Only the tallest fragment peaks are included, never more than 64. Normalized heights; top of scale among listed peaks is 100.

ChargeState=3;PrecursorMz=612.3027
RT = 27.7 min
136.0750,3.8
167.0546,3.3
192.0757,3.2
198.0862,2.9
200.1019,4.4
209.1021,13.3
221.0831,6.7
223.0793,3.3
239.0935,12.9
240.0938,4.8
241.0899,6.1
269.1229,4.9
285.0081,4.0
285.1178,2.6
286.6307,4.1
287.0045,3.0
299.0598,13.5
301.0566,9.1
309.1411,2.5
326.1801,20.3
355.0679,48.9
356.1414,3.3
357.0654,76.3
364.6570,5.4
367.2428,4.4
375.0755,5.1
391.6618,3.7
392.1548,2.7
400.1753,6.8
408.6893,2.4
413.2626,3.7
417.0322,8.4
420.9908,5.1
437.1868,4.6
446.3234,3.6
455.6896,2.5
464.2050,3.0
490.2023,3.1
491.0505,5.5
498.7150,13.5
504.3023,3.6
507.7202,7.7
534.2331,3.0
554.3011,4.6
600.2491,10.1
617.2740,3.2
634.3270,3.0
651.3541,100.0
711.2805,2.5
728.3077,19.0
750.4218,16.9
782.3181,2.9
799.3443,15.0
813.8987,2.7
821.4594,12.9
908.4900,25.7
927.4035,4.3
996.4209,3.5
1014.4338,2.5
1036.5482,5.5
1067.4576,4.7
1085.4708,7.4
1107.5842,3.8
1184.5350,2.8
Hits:
  AHNNYQAQSAVPLRHE, near certain
Mods: none | Elemental formula: C78H119N27O25 | Matched intensity: 59% | Backbone bonds with an ion: 11 of 15 | Protein match: Alkaline phosphatase, tissue-nonspecific isozyme (ALPL, P05186) | Position in protein: 437-452 | Organism: Homo sapiens
Fragment assignments: imm(Y) 136.0750, int QA 200.1019, b2 209.1021, y2 285.1178, y5²⁺ 326.1801, b6-NH3²⁺ 356.1414, b6²⁺ 364.6570, int PLR 367.2428, b7-NH3²⁺ 391.6618, int NNY 392.1548, b7²⁺ 400.1753, b4 437.1868, b8-NH3²⁺ 455.6896, b8²⁺ 464.2050, b9-H2O²⁺ 498.7150, int PLRH 504.3023, b9²⁺ 507.7202, b10-H2O²⁺ 534.2331, y4 554.3011, b5 600.2491, y5-NH3 634.3270, y5 651.3541, b6-NH3 711.2805, b6 728.3077, y6 750.4218, b7-NH3 782.3181, b7 799.3443, y14²⁺ 813.8987, y7 821.4594, y8 908.4900, b8 927.4035, b9-H2O 996.4209, b9 1014.4338, y9 1036.5482, b10-H2O 1067.4576, b10 1085.4708, y10 1107.5842, b11 1184.5350

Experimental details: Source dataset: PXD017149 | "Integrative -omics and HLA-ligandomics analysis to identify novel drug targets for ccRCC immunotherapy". The biological material was derived from Homo sapiens. The sample: material: tumor tissue; clinical group: clear cell renal cell carcinoma; extract: HLA class II peptides (Tü39 and L243 immunoprecipitation). Digestion protocol: none (no protease). Instrument used: LTQ Orbitrap. Fragmentation used: HCD.